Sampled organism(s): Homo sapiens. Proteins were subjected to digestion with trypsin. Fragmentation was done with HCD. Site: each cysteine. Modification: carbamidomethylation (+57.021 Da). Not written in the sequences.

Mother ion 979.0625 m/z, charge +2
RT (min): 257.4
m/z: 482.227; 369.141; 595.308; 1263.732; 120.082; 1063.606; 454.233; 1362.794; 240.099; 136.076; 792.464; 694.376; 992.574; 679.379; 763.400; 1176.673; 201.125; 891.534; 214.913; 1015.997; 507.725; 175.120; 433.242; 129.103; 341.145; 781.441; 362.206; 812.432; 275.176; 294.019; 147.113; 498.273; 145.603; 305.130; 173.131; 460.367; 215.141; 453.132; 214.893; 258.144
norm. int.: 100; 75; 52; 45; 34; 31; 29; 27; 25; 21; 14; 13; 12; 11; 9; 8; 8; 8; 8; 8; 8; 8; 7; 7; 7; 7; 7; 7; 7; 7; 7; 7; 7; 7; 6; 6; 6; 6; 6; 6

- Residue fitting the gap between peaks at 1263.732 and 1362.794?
  The difference is 99.062, which corresponds to valine (V), residue mass 99.068.

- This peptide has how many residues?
  Its length is 18 residues.

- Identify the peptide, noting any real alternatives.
  [-17.0265]-QQELLVSLATVIFVASQK [99%]

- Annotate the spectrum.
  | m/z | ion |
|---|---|
| 147.113 | y(1) |
| 275.176 | y(2) |
| 362.206 | y(3) |
| 433.242 | y(4) |
| 679.379 | y(6) |
| 792.464 | y(7) |
| 891.534 | y(8) |
| 992.574 | y(9) |
| 1063.606 | y(10) |
| 1263.732 | y(12) |
| 1362.794 | y(13) |
| 240.099 | b(2) |
| 369.141 | b(3) |
| 482.227 | b(4) |
| 595.308 | b(5) |
| 694.376 | b(6) |
| 129.103 | y(1)-H2O |
| 258.144 | y(2)-NH3 |
| 763.400 | b(7)-H2O |
| 341.145 | a(3) |
| 454.233 | a(4) |
| 201.125 | internal-SL |
| 120.082 | F immonium |

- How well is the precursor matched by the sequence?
  m/z (calc) = 979.0539; error = +8.8 ppm.

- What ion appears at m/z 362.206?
  The m/z 362.206 peak is y(3), meaning the last 3 residues (SQK), charge 1+.

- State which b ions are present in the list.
  b2, b3, b4, b5 and b6.